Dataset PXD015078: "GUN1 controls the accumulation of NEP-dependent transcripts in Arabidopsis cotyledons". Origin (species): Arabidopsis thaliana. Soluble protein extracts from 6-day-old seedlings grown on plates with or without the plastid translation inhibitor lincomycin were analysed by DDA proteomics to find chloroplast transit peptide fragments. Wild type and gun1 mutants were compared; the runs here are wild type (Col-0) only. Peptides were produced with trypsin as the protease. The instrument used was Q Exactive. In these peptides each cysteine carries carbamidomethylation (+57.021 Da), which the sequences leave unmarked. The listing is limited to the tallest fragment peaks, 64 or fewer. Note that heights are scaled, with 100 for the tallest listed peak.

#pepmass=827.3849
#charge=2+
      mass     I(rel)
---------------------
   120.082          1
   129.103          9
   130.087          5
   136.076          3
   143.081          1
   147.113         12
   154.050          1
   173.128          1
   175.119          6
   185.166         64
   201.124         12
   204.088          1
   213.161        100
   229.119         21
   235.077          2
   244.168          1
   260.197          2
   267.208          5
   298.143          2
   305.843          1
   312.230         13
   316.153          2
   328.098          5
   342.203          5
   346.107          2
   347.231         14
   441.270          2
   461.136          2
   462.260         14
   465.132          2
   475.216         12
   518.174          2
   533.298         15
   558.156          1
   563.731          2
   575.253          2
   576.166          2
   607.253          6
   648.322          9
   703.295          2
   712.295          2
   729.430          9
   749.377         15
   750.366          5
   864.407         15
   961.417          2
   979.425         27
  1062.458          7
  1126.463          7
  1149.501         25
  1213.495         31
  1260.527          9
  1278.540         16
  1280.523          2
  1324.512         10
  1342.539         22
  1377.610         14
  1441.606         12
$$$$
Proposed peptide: VLVESM[Oxidation]DDTDADSLK 0.99
Modified residues: oxidation on M6 | Precursor mass error: +6.1 ppm | Bond coverage: 13 of 14 | Precursor neutral mass: 1652.755 Da | Order not fixed by the main ion series: V1-L2
Ions assigned:
ion	m/z
y1	147.113
y2	260.197
y3	347.231
y4	462.260
y5	533.298
y6	648.322
y7	749.377
y8	864.407
y9	979.425
y10	1126.463
y10²⁺	563.731
y11	1213.495
y11²⁺	607.253
y12	1342.539
y13	1441.606
b2	213.161
b3	312.230
b4	441.270
y1-H2O	129.103
y1-NH3	130.087
y9-H2O	961.417
y10-CH4SO	1062.458
y11-CH4SO	1149.501
y11-CH4SO²⁺	575.253
y12-CH4SO	1278.540
y12-H2O	1324.512
y13-CH4SO	1377.610
y13-H2O²⁺	712.295
a2	185.166
internal SL-CO	173.128
internal SL	201.124
internal VE	229.119
internal SM[Oxidation]	235.077
internal VES-H2O	298.143
internal VES	316.153
internal LVE	342.203
internal SM[Oxidation]DD	465.132